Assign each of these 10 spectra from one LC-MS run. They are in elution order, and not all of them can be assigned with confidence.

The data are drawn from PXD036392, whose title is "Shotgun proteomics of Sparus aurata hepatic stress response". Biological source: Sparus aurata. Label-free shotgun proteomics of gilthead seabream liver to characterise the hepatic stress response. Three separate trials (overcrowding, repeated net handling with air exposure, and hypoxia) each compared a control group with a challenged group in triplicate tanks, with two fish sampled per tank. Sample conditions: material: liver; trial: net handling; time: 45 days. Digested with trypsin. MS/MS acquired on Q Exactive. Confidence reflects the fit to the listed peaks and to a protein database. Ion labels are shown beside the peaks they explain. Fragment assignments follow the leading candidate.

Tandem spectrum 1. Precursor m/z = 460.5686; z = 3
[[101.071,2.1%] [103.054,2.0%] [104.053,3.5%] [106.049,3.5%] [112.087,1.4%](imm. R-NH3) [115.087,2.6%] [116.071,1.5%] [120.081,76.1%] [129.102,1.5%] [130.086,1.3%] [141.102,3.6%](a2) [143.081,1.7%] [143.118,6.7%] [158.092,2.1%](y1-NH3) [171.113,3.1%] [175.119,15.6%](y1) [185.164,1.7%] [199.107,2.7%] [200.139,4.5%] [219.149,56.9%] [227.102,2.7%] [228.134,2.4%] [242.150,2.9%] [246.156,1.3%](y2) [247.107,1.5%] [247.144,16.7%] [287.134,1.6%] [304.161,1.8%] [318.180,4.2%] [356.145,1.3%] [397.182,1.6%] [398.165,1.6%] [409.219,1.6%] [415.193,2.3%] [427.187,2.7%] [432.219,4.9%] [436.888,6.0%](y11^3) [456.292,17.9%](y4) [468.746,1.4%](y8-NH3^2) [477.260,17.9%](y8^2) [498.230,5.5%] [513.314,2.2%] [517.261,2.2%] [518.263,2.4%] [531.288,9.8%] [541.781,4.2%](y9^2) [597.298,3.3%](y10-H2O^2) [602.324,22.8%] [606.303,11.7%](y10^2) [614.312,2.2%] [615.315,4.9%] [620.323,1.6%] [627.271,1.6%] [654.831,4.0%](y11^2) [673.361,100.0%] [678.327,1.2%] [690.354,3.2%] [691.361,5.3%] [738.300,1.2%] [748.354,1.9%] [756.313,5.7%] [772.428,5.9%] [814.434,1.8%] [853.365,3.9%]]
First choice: APEEPREDPLAR
Confidence in the match: almost certain
Mass error: -0.1 ppm; Share of listed intensity explained: 18%; Backbone bonds with an ion: 7 of 11; Protein match: Anion exchange protein (SLC4A1, A0A671YUZ1); Location: 349-360; Neutral mass: 1378.684 Da

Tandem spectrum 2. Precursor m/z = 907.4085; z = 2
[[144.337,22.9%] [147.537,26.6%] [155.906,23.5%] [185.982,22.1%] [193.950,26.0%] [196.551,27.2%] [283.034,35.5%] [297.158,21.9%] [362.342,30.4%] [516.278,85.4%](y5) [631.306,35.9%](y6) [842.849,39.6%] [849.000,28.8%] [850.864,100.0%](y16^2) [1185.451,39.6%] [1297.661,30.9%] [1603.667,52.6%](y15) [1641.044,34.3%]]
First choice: LPPNTSDDVDEDPTGNK
Confidence in the match: highly likely
Mass error: +0.6 ppm; Share of listed intensity explained: 40%; Backbone bonds with an ion: 4 of 16; Protein match: Splicing factor 3B subunit 3 (SF3B3, A0A671VBP0); Location: 1058-1074; Neutral mass: 1812.802 Da

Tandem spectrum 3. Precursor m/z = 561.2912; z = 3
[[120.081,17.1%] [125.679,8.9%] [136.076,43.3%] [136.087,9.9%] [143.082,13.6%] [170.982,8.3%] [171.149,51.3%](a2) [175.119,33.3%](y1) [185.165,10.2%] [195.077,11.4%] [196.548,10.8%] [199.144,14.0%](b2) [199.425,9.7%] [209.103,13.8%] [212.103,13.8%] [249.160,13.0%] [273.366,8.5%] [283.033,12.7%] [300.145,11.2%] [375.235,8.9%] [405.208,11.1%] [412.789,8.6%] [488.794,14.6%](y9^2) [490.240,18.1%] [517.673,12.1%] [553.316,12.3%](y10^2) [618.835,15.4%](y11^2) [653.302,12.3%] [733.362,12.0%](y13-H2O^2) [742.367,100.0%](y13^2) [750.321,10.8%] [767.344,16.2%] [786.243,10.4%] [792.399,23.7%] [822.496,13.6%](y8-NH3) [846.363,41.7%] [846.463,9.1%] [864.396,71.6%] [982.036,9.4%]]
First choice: VVSC(+57.02)MEHAVAAVRPR
Confidence in the match: highly likely
Mass error: -2.0 ppm; Share of listed intensity explained: 36%; Backbone bonds with an ion: 5 of 14; Protein match: Dehydrogenase/reductase 9 (DHRS9, A0A671UUN0); Location: 265-279; Neutral mass: 1680.852 Da

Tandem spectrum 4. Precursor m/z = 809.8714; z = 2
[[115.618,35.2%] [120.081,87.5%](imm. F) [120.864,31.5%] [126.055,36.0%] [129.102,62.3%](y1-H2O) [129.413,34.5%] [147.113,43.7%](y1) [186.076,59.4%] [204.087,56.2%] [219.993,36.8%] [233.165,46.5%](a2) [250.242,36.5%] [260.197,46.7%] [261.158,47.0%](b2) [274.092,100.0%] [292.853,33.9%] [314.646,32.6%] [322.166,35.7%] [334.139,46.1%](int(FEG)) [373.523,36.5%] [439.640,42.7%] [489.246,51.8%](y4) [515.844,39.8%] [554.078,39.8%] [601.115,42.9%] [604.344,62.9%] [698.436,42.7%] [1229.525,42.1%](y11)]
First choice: LFEGENAHMTPMNK
Confidence in the match: highly likely
Mass error: +0.2 ppm; Share of listed intensity explained: 33%; Backbone bonds with an ion: 4 of 13; Protein match: IQ motif containing GTPase activating protein 2 (IQGAP2, A0A671TM12); Location: 1242-1255; Neutral mass: 1617.728 Da

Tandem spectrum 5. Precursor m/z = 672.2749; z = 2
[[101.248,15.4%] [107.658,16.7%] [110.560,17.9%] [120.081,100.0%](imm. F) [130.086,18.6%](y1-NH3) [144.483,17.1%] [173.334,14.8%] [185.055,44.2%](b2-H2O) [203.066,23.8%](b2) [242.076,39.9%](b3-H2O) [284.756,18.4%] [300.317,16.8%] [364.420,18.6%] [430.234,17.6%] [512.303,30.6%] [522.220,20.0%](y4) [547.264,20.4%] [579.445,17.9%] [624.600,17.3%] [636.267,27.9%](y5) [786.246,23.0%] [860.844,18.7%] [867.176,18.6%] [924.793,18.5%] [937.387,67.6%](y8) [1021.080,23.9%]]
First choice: DSGFSDVNMEDK
Confidence in the match: highly likely
Mass error: +0.4 ppm; Share of listed intensity explained: 50%; Backbone bonds with an ion: 4 of 11; Protein match: Zgc:194242 (zgc:194242, A0A671U2V1); Location: 183-194; Neutral mass: 1342.535 Da

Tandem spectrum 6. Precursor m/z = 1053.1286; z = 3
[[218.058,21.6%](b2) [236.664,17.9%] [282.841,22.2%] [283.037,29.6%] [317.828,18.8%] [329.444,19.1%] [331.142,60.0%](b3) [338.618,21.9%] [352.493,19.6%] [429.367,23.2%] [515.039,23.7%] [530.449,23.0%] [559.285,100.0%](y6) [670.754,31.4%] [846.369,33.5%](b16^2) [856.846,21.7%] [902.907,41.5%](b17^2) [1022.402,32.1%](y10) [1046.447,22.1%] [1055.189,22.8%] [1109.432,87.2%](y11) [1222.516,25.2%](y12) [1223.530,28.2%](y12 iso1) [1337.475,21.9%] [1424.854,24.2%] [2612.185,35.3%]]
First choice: C(+57.02)GLANPHTTHC(+57.02)LGSGQIMISC(+57.02)MGDPSGNGK
Confidence in the match: highly likely
Mass error: -0.9 ppm; Share of listed intensity explained: 52%; Backbone bonds with an ion: 8 of 29; Protein match: Methanethiol oxidase (SELENBP1, A0A671U4Y0); Location: 131-160; Neutral mass: 3156.364 Da

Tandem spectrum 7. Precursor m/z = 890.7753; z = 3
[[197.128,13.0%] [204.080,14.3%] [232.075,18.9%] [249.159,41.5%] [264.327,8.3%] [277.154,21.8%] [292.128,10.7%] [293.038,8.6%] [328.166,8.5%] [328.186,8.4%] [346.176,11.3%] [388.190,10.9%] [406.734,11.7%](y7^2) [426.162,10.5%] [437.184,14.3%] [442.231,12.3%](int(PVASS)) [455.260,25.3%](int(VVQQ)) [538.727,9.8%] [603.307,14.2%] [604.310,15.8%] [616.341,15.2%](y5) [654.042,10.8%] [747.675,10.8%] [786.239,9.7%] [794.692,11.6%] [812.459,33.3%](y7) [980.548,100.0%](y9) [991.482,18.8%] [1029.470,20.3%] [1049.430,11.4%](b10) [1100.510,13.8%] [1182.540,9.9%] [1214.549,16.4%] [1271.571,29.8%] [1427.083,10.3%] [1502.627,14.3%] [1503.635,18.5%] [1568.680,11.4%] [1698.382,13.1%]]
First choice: SESETEDTAVSPVASSLPAPVVQQNK
Confidence in the match: about even
Neutral mass: 2669.304 Da

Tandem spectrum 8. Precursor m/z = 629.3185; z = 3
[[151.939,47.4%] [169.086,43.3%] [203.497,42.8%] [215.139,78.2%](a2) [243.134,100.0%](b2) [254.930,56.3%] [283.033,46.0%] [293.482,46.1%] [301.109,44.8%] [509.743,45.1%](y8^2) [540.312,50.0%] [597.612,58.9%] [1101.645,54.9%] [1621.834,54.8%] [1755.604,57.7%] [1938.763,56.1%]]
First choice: ELLNRIEDFQQHSEK
Confidence in the match: about even
Neutral mass: 1884.934 Da

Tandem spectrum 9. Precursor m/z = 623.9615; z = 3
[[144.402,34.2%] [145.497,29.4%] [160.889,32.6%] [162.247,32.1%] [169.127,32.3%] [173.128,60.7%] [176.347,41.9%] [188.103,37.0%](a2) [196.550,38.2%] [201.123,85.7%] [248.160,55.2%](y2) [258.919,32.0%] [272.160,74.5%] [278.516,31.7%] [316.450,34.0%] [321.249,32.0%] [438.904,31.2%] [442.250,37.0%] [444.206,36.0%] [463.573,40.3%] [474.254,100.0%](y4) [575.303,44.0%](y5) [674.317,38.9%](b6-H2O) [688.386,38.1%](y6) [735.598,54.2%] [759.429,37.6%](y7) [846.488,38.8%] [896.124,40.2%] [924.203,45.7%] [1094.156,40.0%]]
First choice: QSDFLTVC(+57.02)C(+57.02)ALTPETK
Confidence in the match: highly likely
Mass error: -1.2 ppm; Share of listed intensity explained: 27%; Backbone bonds with an ion: 5 of 15; Protein match: Glyoxylate reductase/hydroxypyruvate reductase (grhprb, A0A671UDP4); Location: 239-254; Neutral mass: 1868.863 Da

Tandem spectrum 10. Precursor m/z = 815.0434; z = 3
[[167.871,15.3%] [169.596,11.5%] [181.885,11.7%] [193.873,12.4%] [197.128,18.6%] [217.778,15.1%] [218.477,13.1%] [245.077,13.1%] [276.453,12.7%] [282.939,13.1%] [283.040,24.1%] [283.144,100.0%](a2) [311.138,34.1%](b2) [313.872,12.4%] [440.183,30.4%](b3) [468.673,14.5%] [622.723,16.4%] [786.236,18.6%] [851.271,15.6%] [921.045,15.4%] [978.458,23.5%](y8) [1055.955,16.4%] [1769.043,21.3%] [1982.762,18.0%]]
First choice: YFEITDEAPYVHYLSMYSSK
Confidence in the match: about even
Neutral mass: 2442.108 Da